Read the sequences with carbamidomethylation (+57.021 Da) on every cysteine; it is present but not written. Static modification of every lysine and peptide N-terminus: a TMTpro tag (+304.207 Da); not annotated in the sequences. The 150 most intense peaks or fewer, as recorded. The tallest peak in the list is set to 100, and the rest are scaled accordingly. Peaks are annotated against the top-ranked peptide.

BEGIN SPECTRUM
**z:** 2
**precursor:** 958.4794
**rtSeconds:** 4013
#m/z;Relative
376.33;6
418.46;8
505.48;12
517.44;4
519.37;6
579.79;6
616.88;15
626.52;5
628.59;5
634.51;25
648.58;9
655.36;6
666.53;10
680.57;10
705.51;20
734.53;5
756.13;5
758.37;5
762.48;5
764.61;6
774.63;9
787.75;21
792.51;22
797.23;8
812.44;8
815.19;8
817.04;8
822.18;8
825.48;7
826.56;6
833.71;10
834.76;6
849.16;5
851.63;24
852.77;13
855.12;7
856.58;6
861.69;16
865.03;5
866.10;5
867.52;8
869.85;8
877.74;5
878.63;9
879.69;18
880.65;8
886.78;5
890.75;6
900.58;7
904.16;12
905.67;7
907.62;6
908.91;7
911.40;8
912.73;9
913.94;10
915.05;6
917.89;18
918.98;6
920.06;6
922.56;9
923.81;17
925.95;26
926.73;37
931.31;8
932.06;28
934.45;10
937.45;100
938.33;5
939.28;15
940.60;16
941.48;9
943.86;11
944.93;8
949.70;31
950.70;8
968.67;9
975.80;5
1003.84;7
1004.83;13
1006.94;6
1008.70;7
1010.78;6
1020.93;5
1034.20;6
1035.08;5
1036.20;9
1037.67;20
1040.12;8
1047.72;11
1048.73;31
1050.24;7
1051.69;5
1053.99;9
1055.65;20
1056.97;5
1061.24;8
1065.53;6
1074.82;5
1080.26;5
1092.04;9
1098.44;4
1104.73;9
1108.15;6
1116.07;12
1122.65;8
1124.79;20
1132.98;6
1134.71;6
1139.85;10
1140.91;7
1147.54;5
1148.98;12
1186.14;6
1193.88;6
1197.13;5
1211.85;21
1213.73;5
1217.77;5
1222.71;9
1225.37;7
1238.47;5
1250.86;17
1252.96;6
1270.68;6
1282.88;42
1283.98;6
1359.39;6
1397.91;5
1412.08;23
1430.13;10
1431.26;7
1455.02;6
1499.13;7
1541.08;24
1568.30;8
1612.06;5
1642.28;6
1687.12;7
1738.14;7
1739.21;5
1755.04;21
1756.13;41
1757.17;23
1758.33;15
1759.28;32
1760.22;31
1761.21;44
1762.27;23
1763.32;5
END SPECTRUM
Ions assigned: 666.53: y6, 851.63: y8 +GQ, 1037.67: y9 +W, 1124.79: y10 +S, 1211.85: y11 +S, 1282.88: y12 +A, 1412.08: y13 +E, 1541.08: y14 +E, 376.33: b1 +A, 505.48: b2 +E, 634.51: b3 +E, 705.51: b4 +A, 792.51: b5 +S, 879.69: b6 +S, 1122.65: b8 +WG, 1250.86: b9 +Q, 1397.91: b10 +F, 1455.02: b11 +G, 648.58: y6-H2O, 833.71: y8-H2O, 774.63: b5-H2O, 861.69: b6-H2O, 1047.72: b7-H2O, 1104.73: b8-H2O, 764.61: a5, 949.70: prec-H2O^2+, 834.76: y8-H2O M+1, 852.77: y8 M+1, 880.65: b6 M+1, 1283.98: y12 M+1
Best candidate: AEEASSWGQFGLSSR (firm)
Modified residues: only the fixed ones
Backbone bonds with an ion: 11 of 14
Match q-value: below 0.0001
From protein: Treslin (TICRR, Q7Z2Z1)
Location: 1759-1773
Taxon: Homo sapiens
Precursor neutral mass: 1914.944 Da
Order not fixed by the main ion series: L12-R15

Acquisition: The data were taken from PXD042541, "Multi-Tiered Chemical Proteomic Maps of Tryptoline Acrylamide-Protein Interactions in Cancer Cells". Species of origin: Homo sapiens. The sample: strain: Ramos; material: cells. Enzyme: trypsin. Fragment ions were generated by CID. The fragment scans are low resolution (about ±0.5 m/z).